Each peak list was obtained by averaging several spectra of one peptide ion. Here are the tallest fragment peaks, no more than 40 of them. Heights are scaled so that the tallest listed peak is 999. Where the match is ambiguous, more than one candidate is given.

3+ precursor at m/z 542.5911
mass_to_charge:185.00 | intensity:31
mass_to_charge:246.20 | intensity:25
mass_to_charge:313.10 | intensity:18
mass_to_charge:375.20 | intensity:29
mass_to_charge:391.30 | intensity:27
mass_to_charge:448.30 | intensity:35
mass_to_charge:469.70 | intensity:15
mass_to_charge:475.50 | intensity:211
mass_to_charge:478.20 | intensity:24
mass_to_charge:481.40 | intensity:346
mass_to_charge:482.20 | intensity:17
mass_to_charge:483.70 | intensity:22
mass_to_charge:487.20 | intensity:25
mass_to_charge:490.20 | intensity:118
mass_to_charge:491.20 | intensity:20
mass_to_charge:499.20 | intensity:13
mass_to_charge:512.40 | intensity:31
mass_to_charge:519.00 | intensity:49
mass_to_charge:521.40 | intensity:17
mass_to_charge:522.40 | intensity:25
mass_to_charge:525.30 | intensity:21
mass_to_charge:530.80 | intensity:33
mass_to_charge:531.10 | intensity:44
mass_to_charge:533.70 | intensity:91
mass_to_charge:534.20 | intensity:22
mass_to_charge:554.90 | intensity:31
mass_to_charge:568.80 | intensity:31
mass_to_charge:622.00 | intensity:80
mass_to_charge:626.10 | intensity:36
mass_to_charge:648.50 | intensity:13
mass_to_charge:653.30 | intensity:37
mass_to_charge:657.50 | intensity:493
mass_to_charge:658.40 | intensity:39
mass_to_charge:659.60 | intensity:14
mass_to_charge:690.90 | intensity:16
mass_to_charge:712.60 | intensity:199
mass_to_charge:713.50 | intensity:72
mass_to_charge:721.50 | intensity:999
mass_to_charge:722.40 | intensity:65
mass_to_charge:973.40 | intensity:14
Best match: ALQAM[Oxidation]EANKYDEAR, 99%
Elemental formula: C67H108N20O25S
Monoisotopic mass: 1624.7515 Da
Share of listed intensity explained: 77%
Backbone bonds with an ion: 12 of 13
Species: Escherichia coli
Matched peaks: 185.00 b_2, 246.20 y_2, 375.20 y_3, 391.30 y_6^2, 448.30 y_7^2, 478.20 b_9-H2O^2, 481.40 y_12^3, 483.70 y_8^2, 487.20 b_9^2, 490.20 y_4, 491.20 y_4 M+1, 519.00 y_13^3, 531.10 b_5, 568.80 b_10^2, 622.00 y_10^2, 653.30 y_5, 657.50 y_11^2, 712.60 y_12-H2O^2 or y_12-NH3^2, 721.50 y_12^2, 973.40 b_9

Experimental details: Sample organism: Escherichia coli. The peptide ions were fragmented by CID. Expect fragment mass errors of up to 0.5 m/z.